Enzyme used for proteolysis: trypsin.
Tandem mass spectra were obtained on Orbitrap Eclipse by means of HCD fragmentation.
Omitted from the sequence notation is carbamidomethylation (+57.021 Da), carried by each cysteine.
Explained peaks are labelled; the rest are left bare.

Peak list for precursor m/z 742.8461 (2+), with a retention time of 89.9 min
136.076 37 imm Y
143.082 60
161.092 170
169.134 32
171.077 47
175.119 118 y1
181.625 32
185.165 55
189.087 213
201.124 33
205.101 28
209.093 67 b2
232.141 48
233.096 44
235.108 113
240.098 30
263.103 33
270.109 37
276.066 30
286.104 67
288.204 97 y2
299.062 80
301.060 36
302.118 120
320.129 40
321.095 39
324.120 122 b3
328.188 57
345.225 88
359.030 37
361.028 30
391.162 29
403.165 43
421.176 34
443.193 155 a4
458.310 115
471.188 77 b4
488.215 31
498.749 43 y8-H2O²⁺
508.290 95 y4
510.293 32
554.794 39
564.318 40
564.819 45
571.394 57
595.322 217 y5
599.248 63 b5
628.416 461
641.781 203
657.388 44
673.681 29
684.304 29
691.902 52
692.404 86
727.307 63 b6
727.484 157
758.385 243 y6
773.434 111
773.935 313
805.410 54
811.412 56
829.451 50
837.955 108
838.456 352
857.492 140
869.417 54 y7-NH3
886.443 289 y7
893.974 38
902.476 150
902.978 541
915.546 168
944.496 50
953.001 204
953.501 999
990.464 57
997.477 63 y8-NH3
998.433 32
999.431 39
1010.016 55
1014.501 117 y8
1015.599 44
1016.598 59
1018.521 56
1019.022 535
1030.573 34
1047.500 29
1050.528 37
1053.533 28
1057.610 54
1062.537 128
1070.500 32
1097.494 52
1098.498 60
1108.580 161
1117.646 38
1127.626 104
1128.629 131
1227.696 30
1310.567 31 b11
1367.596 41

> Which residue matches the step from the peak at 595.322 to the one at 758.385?
Peak-to-peak difference 163.063; matches tyrosine (Y), residue mass 163.063.

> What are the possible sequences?
[Gln->pyro-Glu]-QPDFQQYSGYLR (almost certain, 98%)
Likely co-fragmented peptide: TSMTEEYRVPDGMVGLIIGR, charge 3, m/z 742.04; its peaks: 189.087 = b2; 232.141 = y2; 320.129 = b3; 345.225 = y3; 421.176 = b4; 458.310 = y4; 571.394 = y5; 628.416 = y6; 727.484 = y7; 915.546 = y9; 998.433 = b8; 1030.573 = y10; 1097.494 = b9; 1127.626 = y11